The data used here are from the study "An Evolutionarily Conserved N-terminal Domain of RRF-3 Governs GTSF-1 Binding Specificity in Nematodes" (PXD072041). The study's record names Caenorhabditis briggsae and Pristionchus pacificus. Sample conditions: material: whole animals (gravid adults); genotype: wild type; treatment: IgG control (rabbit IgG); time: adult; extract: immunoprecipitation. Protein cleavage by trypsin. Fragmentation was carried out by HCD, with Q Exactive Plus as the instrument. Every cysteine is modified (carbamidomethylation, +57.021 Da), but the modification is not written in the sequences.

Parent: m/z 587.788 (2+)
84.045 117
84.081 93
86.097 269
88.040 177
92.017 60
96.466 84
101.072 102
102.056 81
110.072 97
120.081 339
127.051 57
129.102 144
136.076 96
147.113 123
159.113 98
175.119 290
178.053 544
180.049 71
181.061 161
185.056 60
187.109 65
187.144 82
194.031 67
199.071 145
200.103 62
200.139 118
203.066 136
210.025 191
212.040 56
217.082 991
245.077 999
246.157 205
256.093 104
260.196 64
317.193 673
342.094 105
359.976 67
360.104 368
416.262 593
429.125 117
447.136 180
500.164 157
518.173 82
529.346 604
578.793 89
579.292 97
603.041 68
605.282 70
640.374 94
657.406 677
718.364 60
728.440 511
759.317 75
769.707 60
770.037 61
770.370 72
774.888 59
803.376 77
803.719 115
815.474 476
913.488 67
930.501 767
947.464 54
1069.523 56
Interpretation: DEDSAQLVAAR
Posterior probability: 0.99
Competing matches: none
Monoisotopic mass: 1173.5626 Da | Cleavages seen: 9 of 10 | Source protein: Uncharacterized protein (WBGene00106226, A0A8R1YCS1) | Location: 1056-1066 | Organism: Pristionchus pacificus | Measured neutral mass: 1173.561 Da
Fragment annotation:
84.045 117 imm. E-H2O
84.081 93 ?
86.097 269 imm. L/I
88.040 177 a1
92.017 60 ?
96.466 84 ?
101.072 102 imm. Q
102.056 81 imm. E
110.072 97 ?
120.081 339 ?
127.051 57 ?
129.102 144 ?
136.076 96 ?
147.113 123 ?
159.113 98 ?
175.119 290 y1
178.053 544 ?
180.049 71 ?
181.061 161 ?
185.056 60 int. DS-H2O
187.109 65 ?
187.144 82 ?
194.031 67 ?
199.071 145 ?
200.103 62 int. AQ
200.139 118 ?
203.066 136 int. DS
210.025 191 ?
212.040 56 ?
217.082 991 a2
245.077 999 b2
246.157 205 y2
256.093 104 ?
260.196 64 ?
317.193 673 y3
342.094 105 b3-H2O
359.976 67 ?
360.104 368 b3
416.262 593 y4
429.125 117 b4-H2O
447.136 180 b4
500.164 157 b5-H2O
518.173 82 b5
529.346 604 y5
578.793 89 ?
579.292 97 ?
603.041 68 ?
605.282 70 ?
640.374 94 y6-NH3
657.406 677 y6
718.364 60 ?
728.440 511 y7
759.317 75 b7
769.707 60 ?
770.037 61 ?
770.370 72 ?
774.888 59 ?
803.376 77 ?
803.719 115 ?
815.474 476 y8
913.488 67 ?
930.501 767 y9
947.464 54 ?
1069.523 56 ?